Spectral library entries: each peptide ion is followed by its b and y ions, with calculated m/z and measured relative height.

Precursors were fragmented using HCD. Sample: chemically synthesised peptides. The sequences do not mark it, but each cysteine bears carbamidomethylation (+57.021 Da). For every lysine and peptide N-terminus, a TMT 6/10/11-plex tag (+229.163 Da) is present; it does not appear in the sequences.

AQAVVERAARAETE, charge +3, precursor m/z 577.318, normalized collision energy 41
301.207 / 29 <b1>
429.266 / 46 <b2>
452.236 / 21 <y8 2+>
492.295 / 14 <b7 2+>
500.303 / 100 <b3>
563.333 / 15 <b9 2+>
566.291 / 5 <y10 2+>
599.371 / 82 <b4>
605.289 / 22 <y5>
651.344 / 6 <y12 2+>
676.326 / 33 <y6>
698.440 / 28 <b5>
715.373 / 12 <y13 2+>
747.363 / 41 <y7>
827.482 / 11 <b6>

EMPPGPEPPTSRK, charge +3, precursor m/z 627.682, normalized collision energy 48
310.208 / 1 <y3 2+>
359.213 / 100 <b1>
376.276 / 22 <y1>
409.258 / 5 <y5 2+>
457.785 / 29 <y6 2+>
490.253 / 52 <b2>
570.832 / 2 <y8 2+>
587.306 / 10 <b3>
599.343 / 4 <y9 2+>
619.409 / 2 <y3>
647.869 / 7 <y10 2+>
696.396 / 3 <y11 2+>
720.457 / 1 <y4>
741.380 / 16 <b5>
817.509 / 5 <y5>
914.562 / 14 <y6>
967.476 / 2 <b7>
1140.657 / 2 <y8>
1197.679 / 3 <y9>
1294.732 / 3 <y10>

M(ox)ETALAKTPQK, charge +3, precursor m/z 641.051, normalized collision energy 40
301.197 / 4 <y3 2+>
376.276 / 34 <y1>
377.206 / 4 <b1>
504.334 / 9 <y2>
506.248 / 3 <b2>
530.350 / 12 <y5 2+>
565.869 / 12 <y6 2+>
601.387 / 100 <y3>
607.296 / 1 <b3>
610.360 / 3 <b7 2+>
622.411 / 9 <y7 2+>
657.929 / 37 <y8 2+>
660.883 / 2 <b8 2+>
678.333 / 3 <b4>
702.435 / 33 <y4>
708.453 / 13 <y9 2+>
772.974 / 18 <y10 2+>
791.417 / 3 <b5>
862.454 / 2 <b6>
1059.693 / 6 <y5>
1130.730 / 7 <y6>
1243.814 / 3 <y7>
1314.851 / 1 <y8>

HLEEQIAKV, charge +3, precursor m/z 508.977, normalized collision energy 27
118.086 / 2 <y1>
305.182 / 10 <b3 2+>
330.236 / 2 <y4 2+>
367.229 / 6 <b1>
369.703 / 18 <b4 2+>
394.266 / 1 <y5 2+>
433.732 / 100 <b5 2+>
475.344 / 35 <y2>
480.313 / 6 <b2>
490.274 / 20 <b6 2+>
525.793 / 4 <b7 2+>
546.381 / 73 <y3>
609.356 / 12 <b3>
659.465 / 22 <y4>
738.398 / 13 <b4>
787.524 / 3 <y5>
866.457 / 23 <b5>
916.567 / 1 <y6>
979.541 / 1 <b6>

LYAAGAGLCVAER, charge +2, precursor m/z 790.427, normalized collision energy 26
175.119 / 60 <y1>
304.162 / 3 <y2>
343.254 / 100 <b1>
375.199 / 7 <y3>
474.267 / 9 <y4>
506.318 / 47 <b2>
577.355 / 45 <b3>
634.298 / 5 <y5>
648.392 / 34 <b4>
705.413 / 14 <b5>
804.403 / 12 <y7>
833.472 / 15 <b7>
875.440 / 8 <y8>
932.462 / 25 <y9>
946.556 / 12 <b8>
1003.499 / 21 <y10>
1074.536 / 24 <y11>
1106.587 / 10 <b9>
1205.655 / 6 <b10>
1237.599 / 28 <y12>

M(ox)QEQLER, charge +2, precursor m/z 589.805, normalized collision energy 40
175.119 / 100 <y1>
304.162 / 10 <y2>
377.206 / 4 <b1>
417.246 / 6 <y3>
505.264 / 6 <b2>
545.304 / 24 <y4>
634.307 / 8 <b3>
674.347 / 8 <y5>
762.365 / 10 <b4>
802.405 / 19 <y6>
875.449 / 4 <b5>

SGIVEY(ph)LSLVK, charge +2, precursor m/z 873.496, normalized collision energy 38
317.202 / 21 <b1>
374.224 / 30 <b2>
376.276 / 100 <y1>
475.344 / 37 <y2>
487.308 / 64 <b3>
586.376 / 42 <b4>
588.428 / 16 <y3>
675.460 / 29 <y4>
715.419 / 32 <b5>
788.544 / 15 <y5>
958.448 / 19 <b6>
1031.574 / 9 <y6>
1071.532 / 13 <b7>
1158.565 / 10 <b8>
1160.617 / 7 <y7>
1259.685 / 12 <y8>
1271.649 / 7 <b9>
1370.717 / 9 <b10>

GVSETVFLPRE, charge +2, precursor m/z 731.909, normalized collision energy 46
287.192 / 33 <b1>
304.162 / 4 <y2>
386.260 / 24 <b2>
401.214 / 25 <y3>
473.292 / 18 <b3>
514.298 / 8 <y4>
602.335 / 60 <b4>
661.367 / 8 <y5>
703.382 / 100 <b5>
760.435 / 7 <y6>
802.451 / 50 <b6>
861.483 / 12 <y7>
949.519 / 19 <b7>
1077.557 / 5 <y9>
1176.626 / 12 <y10>

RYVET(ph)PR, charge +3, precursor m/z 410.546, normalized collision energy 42
136.589 / 1 <y2 2+>
175.119 / 83 <y1>
193.639 / 35 <b1 2+>
272.172 / 100 <y2>
275.171 / 17 <b2 2+>
324.705 / 16 <b3 2+>
386.271 / 7 <b1>
389.226 / 26 <b4 2+>
549.335 / 3 <b2>
648.403 / 4 <b3>
777.446 / 3 <b4>

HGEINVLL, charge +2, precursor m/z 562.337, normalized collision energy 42
132.102 / 5 <y1>
245.186 / 10 <y2>
333.692 / 25 <b4 2+>
344.254 / 5 <y3>
367.229 / 19 <b1>
390.714 / 58 <b5 2+>
424.251 / 11 <b2>
440.248 / 8 <b6 2+>
553.293 / 98 <b3>
666.377 / 41 <b4>
780.420 / 100 <b5>
879.489 / 9 <b6>

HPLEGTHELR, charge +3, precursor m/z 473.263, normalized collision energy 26
175.119 / 16 <y1>
232.645 / 9 <b2 2+>
277.656 / 30 <y4 2+>
288.203 / 35 <y2>
289.187 / 26 <b3 2+>
328.180 / 8 <y5 2+>
353.708 / 46 <b4 2+>
356.690 / 36 <y6 2+>
367.229 / 100 <b1>
382.219 / 23 <b5 2+>
417.246 / 20 <y3>
421.212 / 17 <y7 2+>
501.272 / 11 <b7 2+>
526.280 / 58 <y9 2+>
554.305 / 26 <y4>
565.793 / 26 <b8 2+>
577.366 / 14 <b3>
655.352 / 8 <y5>
706.409 / 22 <b4>
712.374 / 53 <y6>
763.430 / 6 <b5>
841.416 / 70 <y7>
864.478 / 11 <b6>

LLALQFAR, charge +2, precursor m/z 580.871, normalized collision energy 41
175.119 / 88 <y1>
246.156 / 11 <y2>
343.254 / 59 <b1>
393.224 / 9 <y3>
456.338 / 46 <b2>
521.283 / 7 <y4>
527.375 / 100 <b3>
634.367 / 8 <y5>
640.460 / 51 <b4>
705.404 / 16 <y6>
768.518 / 33 <b5>
818.488 / 26 <y7>
915.586 / 5 <b6>

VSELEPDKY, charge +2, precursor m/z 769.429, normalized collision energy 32
329.239 / 32 <b1>
416.271 / 11 <b2>
539.339 / 82 <y2>
545.313 / 39 <b3>
654.366 / 4 <y3>
658.397 / 33 <b4>
678.892 / 17 <b8 2+>
751.419 / 100 <y4>
787.440 / 84 <b5>
880.461 / 21 <y5>
884.493 / 2 <b6>
993.545 / 18 <y6>
999.520 / 53 <b7>
1122.588 / 9 <y7>
1209.620 / 44 <y8>

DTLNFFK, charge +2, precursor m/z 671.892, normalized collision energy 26
345.197 / 100 <b1>
376.276 / 80 <y1>
446.245 / 54 <b2>
523.344 / 64 <y2>
559.329 / 59 <b3>
670.413 / 57 <y3>
673.372 / 75 <b4>
784.456 / 82 <y4>
820.440 / 64 <b5>
897.540 / 48 <y5>
967.509 / 59 <b6>
998.587 / 98 <y6>